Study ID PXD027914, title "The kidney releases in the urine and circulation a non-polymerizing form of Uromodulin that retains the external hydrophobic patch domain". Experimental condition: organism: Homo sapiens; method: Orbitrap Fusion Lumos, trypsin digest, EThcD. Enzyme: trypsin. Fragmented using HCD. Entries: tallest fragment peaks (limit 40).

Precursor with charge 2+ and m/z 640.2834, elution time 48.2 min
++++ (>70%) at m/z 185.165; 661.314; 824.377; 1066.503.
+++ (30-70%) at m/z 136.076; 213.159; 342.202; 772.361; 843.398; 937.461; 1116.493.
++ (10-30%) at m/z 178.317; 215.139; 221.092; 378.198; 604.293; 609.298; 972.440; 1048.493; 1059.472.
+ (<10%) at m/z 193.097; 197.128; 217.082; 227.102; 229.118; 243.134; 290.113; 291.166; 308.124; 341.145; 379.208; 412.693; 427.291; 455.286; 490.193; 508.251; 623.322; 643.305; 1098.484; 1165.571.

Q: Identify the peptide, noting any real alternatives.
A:
1. YGSEAYTEGFR [99%]

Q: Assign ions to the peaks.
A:
379.208  y3
508.251  y4
609.298  y5
772.361  y6
843.398  y7
972.440  y8
1059.472  y9
1116.493  y10
221.092  b2
308.124  b3
1098.484  y10-H2O
290.113  b3-H2O
490.193  b5-H2O
193.097  a2
136.076  imm. Y
Probably mixed in: IVEIYGPESSGK (2+, m/z 639.83): b2 213.159, y3 291.166, b3 342.202, y4 378.198, b4 455.286, y6 604.293, y7 661.314, y8 824.377, y9 937.461, y10 1066.503, y11 1165.571